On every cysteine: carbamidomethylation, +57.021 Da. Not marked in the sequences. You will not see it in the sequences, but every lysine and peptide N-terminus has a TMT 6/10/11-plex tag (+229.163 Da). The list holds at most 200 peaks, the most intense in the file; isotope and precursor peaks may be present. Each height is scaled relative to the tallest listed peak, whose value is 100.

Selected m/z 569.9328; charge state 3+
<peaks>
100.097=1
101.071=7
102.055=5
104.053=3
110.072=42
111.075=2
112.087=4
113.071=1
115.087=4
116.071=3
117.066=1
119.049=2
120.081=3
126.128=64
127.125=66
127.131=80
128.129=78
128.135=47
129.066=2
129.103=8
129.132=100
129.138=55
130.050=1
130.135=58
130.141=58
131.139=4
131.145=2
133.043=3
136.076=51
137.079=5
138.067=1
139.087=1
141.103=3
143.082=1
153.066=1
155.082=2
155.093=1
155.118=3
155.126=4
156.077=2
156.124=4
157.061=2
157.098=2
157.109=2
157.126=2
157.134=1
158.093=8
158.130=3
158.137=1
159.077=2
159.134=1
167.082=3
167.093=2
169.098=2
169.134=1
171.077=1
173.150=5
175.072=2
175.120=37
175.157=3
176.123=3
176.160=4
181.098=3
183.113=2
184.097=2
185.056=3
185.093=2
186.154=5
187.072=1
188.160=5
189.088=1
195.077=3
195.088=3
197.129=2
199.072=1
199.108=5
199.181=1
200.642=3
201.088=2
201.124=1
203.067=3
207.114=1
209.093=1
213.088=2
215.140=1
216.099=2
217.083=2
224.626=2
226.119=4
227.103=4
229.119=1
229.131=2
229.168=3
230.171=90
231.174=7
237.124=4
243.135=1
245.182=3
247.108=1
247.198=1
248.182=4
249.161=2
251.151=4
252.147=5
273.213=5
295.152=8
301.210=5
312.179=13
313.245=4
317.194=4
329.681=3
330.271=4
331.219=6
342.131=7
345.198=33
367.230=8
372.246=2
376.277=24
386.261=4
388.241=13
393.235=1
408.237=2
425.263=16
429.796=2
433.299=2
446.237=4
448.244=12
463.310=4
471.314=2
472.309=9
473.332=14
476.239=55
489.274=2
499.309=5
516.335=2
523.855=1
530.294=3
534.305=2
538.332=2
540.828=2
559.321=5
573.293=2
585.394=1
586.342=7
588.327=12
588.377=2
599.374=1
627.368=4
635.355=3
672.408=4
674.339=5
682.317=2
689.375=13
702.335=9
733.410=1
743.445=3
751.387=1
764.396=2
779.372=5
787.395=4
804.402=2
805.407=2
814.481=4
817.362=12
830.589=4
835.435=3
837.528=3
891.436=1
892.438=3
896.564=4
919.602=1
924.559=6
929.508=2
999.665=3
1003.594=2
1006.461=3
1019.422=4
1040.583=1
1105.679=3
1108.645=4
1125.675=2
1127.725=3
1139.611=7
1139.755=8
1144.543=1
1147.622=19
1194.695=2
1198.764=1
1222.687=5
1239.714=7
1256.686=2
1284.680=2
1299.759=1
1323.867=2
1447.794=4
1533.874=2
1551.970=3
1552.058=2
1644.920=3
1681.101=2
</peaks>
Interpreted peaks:
- imm E, 102.055
- imm M, 104.053
- imm H, 110.072
- imm H M+1, 111.075
- imm R-NH3, 112.087
- reporter ion, 126.128
- reporter ion, 127.125
- reporter ion, 127.131
- reporter ion, 128.129
- reporter ion, 128.135
- reporter ion, 129.132
- reporter ion, 129.138
- reporter ion, 130.135
- reporter ion, 130.141
- reporter ion, 131.139
- reporter ion, 131.145
- imm Y, 136.076
- imm Y M+1, 137.079
- y1-H2O, 157.109
- y1-NH3, 158.093
- int(DS-CO), 175.072
- y1, 175.120
- y1 M+1, 176.123
- int(DS-H2O), 185.056
- int(DT-CO), 189.088
- int(DT-H2O), 199.072
- int(PE-CO), 199.108
- int(DS), 203.067
- int(PE-H2O), 209.093
- int(DT), 217.083
- int(PE), 227.103
- cleaved tag, 230.171
- cleaved tag M+1, 231.174
- int(LH), 251.151
- y2-NH3, 295.152
- y2, 312.179
- int(PED), 342.131
- b1, 345.198
- y3-NH3, 408.237
- y3, 425.263
- a2, 448.244
- b2, 476.239
- b3, 573.293
- y4, 588.327
- a4, 674.339
- y5, 689.375
- b4, 702.335
- y6, 804.402
- b5, 817.362
- y7, 891.436
- y8, 1006.461
- b7, 1019.422
Top hit: DMPEDSDTYLHR
Reliability: secure, 99%
Also possible: none
Calculated mass: 1706.7773 Da
Mass error: -0.4 ppm
Explained intensity: 70%
Cleavages seen: 11 of 11
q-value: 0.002
Precursor neutral mass: 1706.777 Da

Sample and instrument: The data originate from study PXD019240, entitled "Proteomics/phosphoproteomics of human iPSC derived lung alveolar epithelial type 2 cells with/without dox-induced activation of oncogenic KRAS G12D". The sample is from Homo sapiens. Sample conditions: strain: iPSC line with NKX2-1 GFP and SFTPC tdTomato reporters; material: iPSC-derived alveolar epithelial type 2 cells; genotype: doxycycline-inducible KRAS G12D in AAVS1; extract: whole proteome; tmt mix: doxycycline vs vehicle. Protein cleavage by trypsin. Acquired on Q Exactive HF-X. Peaks come from MaxQuant's processed lists, in which most multiply charged fragments are given as 1+.